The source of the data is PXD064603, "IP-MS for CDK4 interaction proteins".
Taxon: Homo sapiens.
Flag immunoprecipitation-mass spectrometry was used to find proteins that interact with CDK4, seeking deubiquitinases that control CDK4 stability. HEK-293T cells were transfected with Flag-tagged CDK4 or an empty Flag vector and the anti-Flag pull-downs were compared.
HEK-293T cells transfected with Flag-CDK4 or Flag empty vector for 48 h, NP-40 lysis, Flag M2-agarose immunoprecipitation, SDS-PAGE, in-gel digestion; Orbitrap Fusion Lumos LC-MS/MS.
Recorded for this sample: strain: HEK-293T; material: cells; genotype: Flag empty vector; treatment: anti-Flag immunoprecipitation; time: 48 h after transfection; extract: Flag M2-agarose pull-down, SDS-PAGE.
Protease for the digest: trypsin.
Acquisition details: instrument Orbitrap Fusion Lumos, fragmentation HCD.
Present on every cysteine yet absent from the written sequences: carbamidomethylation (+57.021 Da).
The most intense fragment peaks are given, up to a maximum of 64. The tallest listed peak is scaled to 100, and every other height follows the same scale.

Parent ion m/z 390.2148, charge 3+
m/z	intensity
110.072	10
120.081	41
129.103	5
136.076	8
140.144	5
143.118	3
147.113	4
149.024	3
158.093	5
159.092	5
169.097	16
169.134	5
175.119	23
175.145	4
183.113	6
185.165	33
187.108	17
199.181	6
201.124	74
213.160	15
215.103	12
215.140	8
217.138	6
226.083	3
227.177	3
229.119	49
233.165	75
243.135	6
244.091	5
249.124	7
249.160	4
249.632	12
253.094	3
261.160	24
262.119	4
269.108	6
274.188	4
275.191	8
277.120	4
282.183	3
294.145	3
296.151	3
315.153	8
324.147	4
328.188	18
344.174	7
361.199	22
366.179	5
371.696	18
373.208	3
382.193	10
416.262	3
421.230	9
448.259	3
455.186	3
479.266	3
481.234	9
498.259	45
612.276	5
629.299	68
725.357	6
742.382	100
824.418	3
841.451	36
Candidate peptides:
1. VDLVLMHWR (99%)
PTMs: none
Formula: C54H85N15O12S
Monoisotopic mass: 1167.6223 Da
Mass error: +0.2 ppm
Bonds covered: 7 of 8
Organism: Homo sapiens
Matched peaks: [(110.072, "H immonium"), (158.093, "y1-NH3"), (159.092, "W immonium"), (175.119, "y1"), (185.165, "internal LV-CO"), (187.108, "a2"), (201.124, "internal DL-CO"), (213.160, "internal LV"), (215.103, "b2"), (229.119, "internal DL"), (249.632, "y3++"), (269.108, "internal MH"), (296.151, "internal HW-CO"), (315.153, "y4++"), (324.147, "internal HW"), (328.188, "b3"), (344.174, "y2-NH3"), (361.199, "y2"), (371.696, "y5++"), (382.193, "internal LMH"), (421.230, "y6++"), (455.186, "internal MHW"), (481.234, "y3-NH3"), (498.259, "y3"), (612.276, "y4-NH3"), (629.299, "y4"), (725.357, "y5-NH3"), (742.382, "y5"), (824.418, "y6-NH3"), (841.451, "y6")]